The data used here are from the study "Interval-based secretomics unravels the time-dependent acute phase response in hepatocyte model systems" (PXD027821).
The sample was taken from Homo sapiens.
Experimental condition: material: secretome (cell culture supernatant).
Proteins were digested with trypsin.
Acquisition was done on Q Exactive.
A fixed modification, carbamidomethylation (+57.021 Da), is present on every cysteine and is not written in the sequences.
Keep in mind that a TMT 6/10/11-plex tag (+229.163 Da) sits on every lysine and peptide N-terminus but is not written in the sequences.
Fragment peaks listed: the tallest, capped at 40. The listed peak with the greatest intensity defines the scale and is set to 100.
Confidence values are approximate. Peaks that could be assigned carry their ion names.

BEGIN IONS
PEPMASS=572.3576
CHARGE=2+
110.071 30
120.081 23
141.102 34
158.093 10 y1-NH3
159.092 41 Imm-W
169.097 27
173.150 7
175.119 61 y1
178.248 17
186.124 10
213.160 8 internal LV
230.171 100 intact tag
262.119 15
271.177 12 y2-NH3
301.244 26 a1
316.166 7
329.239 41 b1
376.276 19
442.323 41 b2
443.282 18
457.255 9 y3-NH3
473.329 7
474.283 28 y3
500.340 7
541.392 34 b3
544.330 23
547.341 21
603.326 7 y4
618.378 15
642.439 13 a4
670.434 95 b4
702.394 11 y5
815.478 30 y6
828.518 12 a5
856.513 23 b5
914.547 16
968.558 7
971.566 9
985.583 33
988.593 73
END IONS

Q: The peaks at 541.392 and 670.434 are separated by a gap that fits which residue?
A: Measured gap 129.042 versus residue mass 129.043: a match to glutamate (E).

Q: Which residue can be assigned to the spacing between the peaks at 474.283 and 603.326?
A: gap=129.043; residue=glutamate (E); residue mass=129.043

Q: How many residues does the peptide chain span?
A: Length: 7 residues.

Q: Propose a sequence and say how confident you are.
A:
1. VLVEWLR, probability 99%

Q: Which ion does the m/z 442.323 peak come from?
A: You are looking at b2 at m/z 442.323, which corresponds to the first 2 residues (VL), charge 1+.